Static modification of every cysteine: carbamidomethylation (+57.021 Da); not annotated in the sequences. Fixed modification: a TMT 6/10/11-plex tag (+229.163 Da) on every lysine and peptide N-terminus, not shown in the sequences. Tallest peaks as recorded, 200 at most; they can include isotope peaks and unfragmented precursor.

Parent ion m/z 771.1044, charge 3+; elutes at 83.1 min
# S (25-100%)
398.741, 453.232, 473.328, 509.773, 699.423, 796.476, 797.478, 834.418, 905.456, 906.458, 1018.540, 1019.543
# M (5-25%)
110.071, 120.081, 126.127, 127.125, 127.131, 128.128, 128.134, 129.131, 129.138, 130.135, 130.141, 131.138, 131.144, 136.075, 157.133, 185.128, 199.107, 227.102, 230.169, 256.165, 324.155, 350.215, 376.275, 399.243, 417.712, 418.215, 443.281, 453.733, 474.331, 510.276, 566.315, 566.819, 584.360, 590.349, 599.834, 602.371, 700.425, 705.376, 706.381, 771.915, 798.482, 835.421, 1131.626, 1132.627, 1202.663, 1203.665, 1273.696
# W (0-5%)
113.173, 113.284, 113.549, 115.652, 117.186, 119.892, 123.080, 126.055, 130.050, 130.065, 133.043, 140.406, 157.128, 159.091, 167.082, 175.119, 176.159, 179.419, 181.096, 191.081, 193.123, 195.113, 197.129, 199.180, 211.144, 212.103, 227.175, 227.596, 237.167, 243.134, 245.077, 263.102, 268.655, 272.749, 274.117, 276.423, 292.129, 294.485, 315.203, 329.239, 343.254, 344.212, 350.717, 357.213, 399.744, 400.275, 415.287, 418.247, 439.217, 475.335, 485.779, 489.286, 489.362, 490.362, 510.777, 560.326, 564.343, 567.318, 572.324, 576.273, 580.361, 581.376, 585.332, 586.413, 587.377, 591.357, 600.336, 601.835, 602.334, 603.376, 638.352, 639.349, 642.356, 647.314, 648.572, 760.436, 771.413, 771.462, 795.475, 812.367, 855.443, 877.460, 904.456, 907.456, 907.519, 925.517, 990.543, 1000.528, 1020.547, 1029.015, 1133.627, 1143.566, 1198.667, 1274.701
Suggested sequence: NVFDEAILAALEPPEPK
Assignment confidence: 99%
Modifications: only the fixed ones
Formula: C101[13C]8H173N21[15N]2O31
Error: +1.6 ppm
Explained intensity: 78%
Cleavages seen: 16 of 16
Taxon: Mus musculus
Neutral mass: 2310.291 Da
Order not shown by the fragments: none
Labelled peaks:
120.08 → imm. F
126.13 → reporter
127.13 → reporter
127.13 → reporter
128.13 → reporter
128.13 → reporter
129.13 → reporter
129.14 → reporter
130.14 → reporter
130.14 → reporter
131.14 → reporter
131.14 → reporter
157.13 → internal AI-CO
185.13 → internal AI
195.11 → internal PP
199.11 → internal EP-CO
199.18 → internal IL-CO
227.10 → internal EP
227.18 → internal IL
230.17 → cleaved tag
237.17 → y2++
243.13 → internal LE
245.08 → internal DE
256.17 → internal LAA
263.10 → internal FD
324.16 → internal EPP
344.21 → b1
350.22 → y4++
350.72 → y4++ iso1
376.28 → y1
398.74 → y5++
399.24 → y5++ iso1
399.74 → y5++ iso2
415.29 → a2
443.28 → b2
473.33 → y2
474.33 → y2 iso1
475.34 → y2 iso2
584.36 → y3-H2O
590.35 → b3
591.36 → b3 iso1
602.37 → y3
603.38 → y3 iso1
699.42 → y4
700.43 → y4 iso1
705.38 → b4
706.38 → b4 iso1
796.48 → y5
797.48 → y5 iso1
798.48 → y5 iso2
834.42 → b5
835.42 → b5 iso1
877.46 → a6
905.46 → b6
906.46 → b6 iso1
907.46 → b6 iso2
925.52 → y6
990.54 → a7
1000.53 → b7-H2O
1018.54 → b7
1019.54 → b7 iso1
1020.55 → b7 iso2
1131.63 → b8
1132.63 → b8 iso1
1133.63 → b8 iso2
1202.66 → b9
1203.67 → b9 iso1
1273.70 → b10
1274.70 → b10 iso1

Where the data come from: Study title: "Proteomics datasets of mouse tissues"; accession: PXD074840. The sample derives from Mus musculus. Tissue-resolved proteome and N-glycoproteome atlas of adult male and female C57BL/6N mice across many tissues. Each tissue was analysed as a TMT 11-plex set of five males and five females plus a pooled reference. The proteins had been digested by trypsin. The spectra come from Orbitrap Exploris 240, and fragmentation was by HCD.